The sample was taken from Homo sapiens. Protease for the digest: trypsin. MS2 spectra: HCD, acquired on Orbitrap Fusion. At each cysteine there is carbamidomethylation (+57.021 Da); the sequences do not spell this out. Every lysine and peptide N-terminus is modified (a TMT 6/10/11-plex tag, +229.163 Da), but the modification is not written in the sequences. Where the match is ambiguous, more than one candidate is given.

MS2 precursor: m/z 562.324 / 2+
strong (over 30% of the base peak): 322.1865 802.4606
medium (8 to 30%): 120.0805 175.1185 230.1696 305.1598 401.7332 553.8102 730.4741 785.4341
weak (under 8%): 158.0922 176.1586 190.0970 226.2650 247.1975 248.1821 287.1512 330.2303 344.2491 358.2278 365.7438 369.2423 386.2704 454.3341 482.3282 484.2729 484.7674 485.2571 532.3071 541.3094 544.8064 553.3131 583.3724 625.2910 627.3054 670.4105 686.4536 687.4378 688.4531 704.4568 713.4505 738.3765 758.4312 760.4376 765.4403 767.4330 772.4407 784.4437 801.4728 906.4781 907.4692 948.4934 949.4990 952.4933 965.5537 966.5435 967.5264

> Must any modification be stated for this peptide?
No, nothing to report.

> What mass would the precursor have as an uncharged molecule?
(m/z − 1.00728) × 2 = 1122.633 Da.

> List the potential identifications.
RITSDFR (90%)

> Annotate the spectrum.
120.08: F immonium, 158.09: y1-NH3, 175.12: y1, 230.17: whole tag, 305.16: y2-NH3, 322.19: y2, 386.27: b1, 401.73: b5++, 482.33: b2-NH3, 553.31: precursor-H2O++, 553.81: precursor-NH3++, 583.37: b3-NH3, 625.29: y5, 670.41: b4-NH3, 687.44: b4, 738.38: y6, 784.44: b5-H2O, 785.43: b5-NH3, 802.46: b5

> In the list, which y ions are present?
y1, y2, y5 and y6.